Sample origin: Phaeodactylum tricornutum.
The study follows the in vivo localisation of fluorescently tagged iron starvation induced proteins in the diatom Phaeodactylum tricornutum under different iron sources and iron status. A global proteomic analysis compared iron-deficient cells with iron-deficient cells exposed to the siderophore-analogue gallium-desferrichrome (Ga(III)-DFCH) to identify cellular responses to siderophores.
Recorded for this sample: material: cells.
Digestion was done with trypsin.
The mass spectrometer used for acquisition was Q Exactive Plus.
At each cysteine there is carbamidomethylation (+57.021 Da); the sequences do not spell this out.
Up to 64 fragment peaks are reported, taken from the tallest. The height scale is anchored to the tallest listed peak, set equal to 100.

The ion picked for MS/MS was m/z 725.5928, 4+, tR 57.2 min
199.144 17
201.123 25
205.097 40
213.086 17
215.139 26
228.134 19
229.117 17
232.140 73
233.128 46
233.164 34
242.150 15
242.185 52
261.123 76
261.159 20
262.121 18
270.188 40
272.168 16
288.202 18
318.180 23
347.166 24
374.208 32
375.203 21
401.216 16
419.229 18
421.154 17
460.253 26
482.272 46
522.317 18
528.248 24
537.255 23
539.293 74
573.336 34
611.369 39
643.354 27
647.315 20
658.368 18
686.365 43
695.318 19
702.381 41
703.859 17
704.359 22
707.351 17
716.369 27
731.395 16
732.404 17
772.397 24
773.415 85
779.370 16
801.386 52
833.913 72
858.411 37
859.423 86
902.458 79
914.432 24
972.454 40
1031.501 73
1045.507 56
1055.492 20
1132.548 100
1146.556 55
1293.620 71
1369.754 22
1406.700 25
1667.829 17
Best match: RLPDGFDGNTCPYIFTWSEERPNK - near certain, 99%
Precursor mass error: +0.9 ppm; Explained intensity: 51%; Bond coverage: 17 of 23; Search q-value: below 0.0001; Protein's organism: Phaeodactylum tricornutum; Measured neutral mass: 2898.342 Da
Interpreted peaks:
y(2) 261.159
y(5) 643.354
y(6) 772.397
y(7) 859.423
y(8) 1045.507
y(9) 1146.556
y(10) 1293.620
y(10)^2+ 647.315
y(11) 1406.700
y(11)^2+ 703.859
y(13)^2+ 833.913
b(2) 270.188
b(4) 482.272
b(5) 539.293
b(6) 686.365
b(7) 801.386
b(8) 858.411
b(9) 972.454
b(10)^2+ 537.255
b(4)-NH3^2+ 233.128
b(10)-H2O 1055.492
b(10)-H2O^2+ 528.248
a(6) 658.368
int GF 205.097
int PD 213.086
int PY 261.123
int PYI 374.208
int CPY 421.154
y(11)^2+ M+1 704.359